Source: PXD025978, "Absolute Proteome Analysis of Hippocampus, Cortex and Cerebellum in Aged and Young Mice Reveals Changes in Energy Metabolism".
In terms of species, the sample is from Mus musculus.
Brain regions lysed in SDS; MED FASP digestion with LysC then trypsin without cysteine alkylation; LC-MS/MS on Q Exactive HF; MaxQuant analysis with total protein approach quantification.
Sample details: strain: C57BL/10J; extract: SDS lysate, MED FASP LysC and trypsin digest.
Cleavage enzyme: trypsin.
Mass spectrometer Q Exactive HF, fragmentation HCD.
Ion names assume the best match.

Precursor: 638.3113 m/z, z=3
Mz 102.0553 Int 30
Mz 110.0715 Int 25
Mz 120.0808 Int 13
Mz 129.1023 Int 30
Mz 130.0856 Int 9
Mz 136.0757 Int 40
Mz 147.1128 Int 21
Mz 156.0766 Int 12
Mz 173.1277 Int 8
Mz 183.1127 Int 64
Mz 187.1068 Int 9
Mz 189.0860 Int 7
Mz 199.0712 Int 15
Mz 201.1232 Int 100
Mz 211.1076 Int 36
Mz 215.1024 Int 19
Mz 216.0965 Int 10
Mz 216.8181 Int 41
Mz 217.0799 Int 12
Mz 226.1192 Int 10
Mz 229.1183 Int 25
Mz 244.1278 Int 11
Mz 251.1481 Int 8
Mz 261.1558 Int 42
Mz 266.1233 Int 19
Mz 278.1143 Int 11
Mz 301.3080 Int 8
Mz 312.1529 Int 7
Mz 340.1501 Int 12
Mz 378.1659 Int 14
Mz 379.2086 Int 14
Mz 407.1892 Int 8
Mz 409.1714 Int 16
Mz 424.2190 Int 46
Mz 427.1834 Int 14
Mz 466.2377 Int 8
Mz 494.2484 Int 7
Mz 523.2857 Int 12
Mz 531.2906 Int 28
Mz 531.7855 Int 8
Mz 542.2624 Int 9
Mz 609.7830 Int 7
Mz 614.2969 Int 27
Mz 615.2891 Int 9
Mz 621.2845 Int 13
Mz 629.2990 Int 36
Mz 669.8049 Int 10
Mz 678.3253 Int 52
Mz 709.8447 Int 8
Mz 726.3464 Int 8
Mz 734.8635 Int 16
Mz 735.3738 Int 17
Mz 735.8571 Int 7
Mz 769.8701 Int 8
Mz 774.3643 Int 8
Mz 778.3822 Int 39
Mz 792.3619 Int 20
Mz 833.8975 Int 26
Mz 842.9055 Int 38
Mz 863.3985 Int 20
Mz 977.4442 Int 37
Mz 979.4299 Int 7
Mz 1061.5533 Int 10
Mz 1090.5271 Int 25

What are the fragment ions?
156.0766  y1
542.2624  y4
629.2990  y5
792.3619  y6
863.3985  y7
977.4442  y8
1090.5271  y9
614.2969  y10(2+)
678.3253  y12(2+)
734.8635  y13(2+)
778.3822  y14(2+)
842.9055  y15(2+)
229.1183  b2
669.8049  y12-NH3(2+)
726.3464  y13-NH3(2+)
769.8701  y14-NH3(2+)
833.8975  y15-H2O(2+)
211.1076  b2-H2O
340.1501  b3-H2O
427.1834  b4-H2O
102.0553  a1
201.1232  a2
189.0860  int ST
199.0712  int ES-H2O
217.0799  int ES
251.1481  int HL
266.1233  int GAH
379.2086  int IGAH
110.0715  H immonium
136.0757  Y immonium

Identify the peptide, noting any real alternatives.
EVESIGAHLNAYSTREH, confident, 99%

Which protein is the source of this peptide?
Cytochrome b-c1 complex subunit 1, mitochondrial (Uqcrc1, Q9CZ13), residues 112 to 128.